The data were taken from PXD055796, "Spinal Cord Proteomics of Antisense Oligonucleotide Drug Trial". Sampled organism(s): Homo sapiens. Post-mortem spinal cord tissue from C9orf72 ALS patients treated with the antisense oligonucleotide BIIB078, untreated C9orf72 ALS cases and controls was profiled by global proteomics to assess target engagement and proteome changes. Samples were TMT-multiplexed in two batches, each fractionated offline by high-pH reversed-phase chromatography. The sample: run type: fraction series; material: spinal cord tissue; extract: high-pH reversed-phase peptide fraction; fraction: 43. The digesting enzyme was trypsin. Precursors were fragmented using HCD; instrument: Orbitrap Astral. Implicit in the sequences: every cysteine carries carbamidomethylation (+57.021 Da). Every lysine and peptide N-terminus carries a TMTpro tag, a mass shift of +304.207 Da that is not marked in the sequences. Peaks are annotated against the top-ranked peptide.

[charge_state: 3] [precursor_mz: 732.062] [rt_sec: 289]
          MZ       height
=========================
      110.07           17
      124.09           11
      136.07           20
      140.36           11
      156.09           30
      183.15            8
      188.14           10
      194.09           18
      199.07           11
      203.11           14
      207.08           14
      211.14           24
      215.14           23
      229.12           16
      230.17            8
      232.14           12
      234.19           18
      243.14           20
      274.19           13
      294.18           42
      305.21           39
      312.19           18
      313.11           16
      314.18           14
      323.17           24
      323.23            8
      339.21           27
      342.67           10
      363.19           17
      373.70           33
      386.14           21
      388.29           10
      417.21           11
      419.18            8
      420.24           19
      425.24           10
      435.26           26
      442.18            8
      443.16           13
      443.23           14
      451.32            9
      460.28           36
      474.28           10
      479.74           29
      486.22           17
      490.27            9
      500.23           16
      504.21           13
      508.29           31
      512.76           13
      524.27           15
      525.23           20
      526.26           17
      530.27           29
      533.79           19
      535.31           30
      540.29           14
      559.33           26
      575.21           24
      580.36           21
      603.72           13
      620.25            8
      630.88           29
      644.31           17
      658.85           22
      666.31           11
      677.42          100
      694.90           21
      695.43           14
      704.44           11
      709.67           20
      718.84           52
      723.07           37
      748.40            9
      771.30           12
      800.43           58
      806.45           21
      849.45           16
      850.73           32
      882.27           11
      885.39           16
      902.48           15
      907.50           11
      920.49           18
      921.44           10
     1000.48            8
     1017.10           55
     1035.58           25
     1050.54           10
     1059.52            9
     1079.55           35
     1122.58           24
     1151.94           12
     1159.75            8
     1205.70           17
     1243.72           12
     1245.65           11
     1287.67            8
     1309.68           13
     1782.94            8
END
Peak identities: 451.32 [y1], 580.36 [y2], 677.42 [y3], 339.21 [y3^2+], 806.45 [y4], 907.50 [y5], 559.33 [y7^2+], 535.31 [b2], 1287.67 [b9], 1059.52 [b7-H2O], 305.21 [cleaved tag]
Possible peptides: {"TEPNETTPLTEPEK": "85%", "something else": "15%"}
Bonds covered: 7 of 13; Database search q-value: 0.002; Protein match: Neural cell adhesion molecule 1 (NCAM1, P13591); Protein positions: 807-820; Organism: Homo sapiens; Neutral mass: 2193.164 Da; Specificity: one end was not made by the enzyme; Stretches of unproven order: T1-E2, P3-T7, P8-L9